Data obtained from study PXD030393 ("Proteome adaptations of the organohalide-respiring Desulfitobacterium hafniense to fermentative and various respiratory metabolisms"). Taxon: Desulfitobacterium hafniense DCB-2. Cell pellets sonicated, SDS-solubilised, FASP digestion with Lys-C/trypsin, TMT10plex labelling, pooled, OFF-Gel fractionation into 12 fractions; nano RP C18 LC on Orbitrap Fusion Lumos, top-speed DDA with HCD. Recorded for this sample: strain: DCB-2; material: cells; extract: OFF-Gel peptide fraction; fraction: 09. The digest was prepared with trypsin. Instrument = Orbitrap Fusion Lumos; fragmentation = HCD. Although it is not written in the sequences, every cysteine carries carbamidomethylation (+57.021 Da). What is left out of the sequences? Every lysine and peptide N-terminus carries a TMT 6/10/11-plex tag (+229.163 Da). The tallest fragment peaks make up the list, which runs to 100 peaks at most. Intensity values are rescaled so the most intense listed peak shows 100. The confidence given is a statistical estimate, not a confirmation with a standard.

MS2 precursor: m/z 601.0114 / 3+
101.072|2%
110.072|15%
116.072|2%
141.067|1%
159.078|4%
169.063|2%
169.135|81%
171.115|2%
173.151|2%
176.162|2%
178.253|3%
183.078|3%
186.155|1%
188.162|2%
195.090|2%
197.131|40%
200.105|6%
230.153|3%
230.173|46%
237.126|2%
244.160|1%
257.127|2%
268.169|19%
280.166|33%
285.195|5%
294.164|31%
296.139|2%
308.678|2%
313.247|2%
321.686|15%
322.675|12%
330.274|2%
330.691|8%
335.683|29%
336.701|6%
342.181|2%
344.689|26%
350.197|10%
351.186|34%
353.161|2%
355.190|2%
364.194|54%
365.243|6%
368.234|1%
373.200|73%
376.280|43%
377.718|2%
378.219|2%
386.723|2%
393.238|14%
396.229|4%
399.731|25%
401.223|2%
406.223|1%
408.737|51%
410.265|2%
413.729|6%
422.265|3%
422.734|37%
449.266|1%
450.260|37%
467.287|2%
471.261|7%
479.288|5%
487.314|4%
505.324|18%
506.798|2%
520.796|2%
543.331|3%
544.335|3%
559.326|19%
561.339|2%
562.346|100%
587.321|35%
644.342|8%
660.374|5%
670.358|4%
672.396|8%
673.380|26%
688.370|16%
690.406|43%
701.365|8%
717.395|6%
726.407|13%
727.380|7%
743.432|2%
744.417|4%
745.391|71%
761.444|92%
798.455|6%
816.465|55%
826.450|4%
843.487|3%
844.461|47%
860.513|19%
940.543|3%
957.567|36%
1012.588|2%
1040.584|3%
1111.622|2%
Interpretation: YGHTGVPVAQGEK
Probability: 99%
Could also be: -
Formula: C75[13C]8H131N19[15N]2O23 | Error: +10.4 ppm | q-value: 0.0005 | From protein: Polynucleotide adenylyltransferase region (Dhaf_3428, B8FPL4) | Position in protein: 334-346 | Order not fixed by the main ion series: none
Interpreted peaks:
mz,ion
376.280,y1
505.324,y2
562.346,y3
690.406,y4
761.444,y5
860.513,y6
957.567,y7
479.288,y7^2+
393.238,b1
450.260,b2
587.321,b3
294.164,b3^2+
688.370,b4
344.689,b4^2+
745.391,b5
373.200,b5^2+
844.461,b6
422.734,b6^2+
471.261,b7^2+
1040.584,b8
520.796,b8^2+
1111.622,b9
487.314,y2-H2O
244.160,y2-H2O^2+
544.335,y3-H2O
672.396,y4-H2O
673.380,y4-NH3
336.701,y4-H2O^2+
743.432,y5-H2O
744.417,y5-NH3
843.487,y6-NH3
940.543,y7-NH3
670.358,b4-H2O
335.683,b4-H2O^2+
727.380,b5-H2O
364.194,b5-H2O^2+
826.450,b6-H2O
413.729,b6-H2O^2+
365.243,a1
422.265,a2
559.326,a3
660.374,a4
717.395,a5
816.465,a6
1012.588,a8
141.067,int(TG-H2O)
159.078,int(TG)
169.135,int(VP-CO)
171.115,int(VA)
195.090,int(GH)
197.131,int(VP)
200.105,int(AQ)
257.127,int(AQG)
268.169,int(PVA)
296.139,int(GHT)
353.161,int(GHTG)
396.229,int(PVAQ)
101.072,Q immonium
110.072,H immonium
230.173,whole tag